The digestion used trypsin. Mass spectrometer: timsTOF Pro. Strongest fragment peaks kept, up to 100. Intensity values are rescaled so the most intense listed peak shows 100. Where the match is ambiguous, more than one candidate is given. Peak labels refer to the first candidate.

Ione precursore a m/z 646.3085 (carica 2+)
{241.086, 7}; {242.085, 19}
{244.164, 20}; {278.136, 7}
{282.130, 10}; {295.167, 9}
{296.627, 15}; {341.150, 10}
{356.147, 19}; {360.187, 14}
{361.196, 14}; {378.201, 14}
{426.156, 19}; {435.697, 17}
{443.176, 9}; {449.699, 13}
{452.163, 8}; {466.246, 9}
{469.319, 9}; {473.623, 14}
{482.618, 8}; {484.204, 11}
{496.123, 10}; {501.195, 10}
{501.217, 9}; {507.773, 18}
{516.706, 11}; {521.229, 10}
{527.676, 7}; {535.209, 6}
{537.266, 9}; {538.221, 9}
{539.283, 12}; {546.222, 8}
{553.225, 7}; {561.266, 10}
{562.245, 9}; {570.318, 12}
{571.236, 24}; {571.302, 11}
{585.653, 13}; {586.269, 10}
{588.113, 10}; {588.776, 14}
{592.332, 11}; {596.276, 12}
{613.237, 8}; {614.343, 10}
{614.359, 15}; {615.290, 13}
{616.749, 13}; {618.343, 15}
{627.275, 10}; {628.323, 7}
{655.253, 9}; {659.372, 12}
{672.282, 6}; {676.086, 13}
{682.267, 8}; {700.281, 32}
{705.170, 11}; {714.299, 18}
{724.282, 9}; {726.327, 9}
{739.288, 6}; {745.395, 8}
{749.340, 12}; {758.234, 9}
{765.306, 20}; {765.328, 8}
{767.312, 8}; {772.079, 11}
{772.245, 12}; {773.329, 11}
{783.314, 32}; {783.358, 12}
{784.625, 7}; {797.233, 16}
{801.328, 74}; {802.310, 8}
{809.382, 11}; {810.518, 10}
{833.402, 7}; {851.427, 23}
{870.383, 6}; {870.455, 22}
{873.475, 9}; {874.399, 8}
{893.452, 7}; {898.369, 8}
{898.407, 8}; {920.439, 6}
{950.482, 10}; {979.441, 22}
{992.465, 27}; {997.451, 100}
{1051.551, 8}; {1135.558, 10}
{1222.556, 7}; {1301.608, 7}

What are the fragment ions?
295.167 (y2), 356.147 (PEE internal), 443.176 (b4), 484.204 (PEEGA internal), 553.225 (b6-18), 571.236 (b6), 592.332 (y5), 672.282 (a7), 682.267 (b7-18), 700.281 (b7), 773.329 (a8), 783.314 (b8-18), 801.328 (b8), 870.383 (a9), 898.369 (b9), 979.441 (b10-18), 997.451 (b10)

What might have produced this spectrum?
SPEEGAETPVYL
P(correct): 99%
Also possible: -

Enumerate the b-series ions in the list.
b4, b6, b7, b8, b9 and b10.

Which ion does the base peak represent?
m/z 997.451 is identified as b10, representing the first 10 residues (SPEEGAETPV), charge 1+.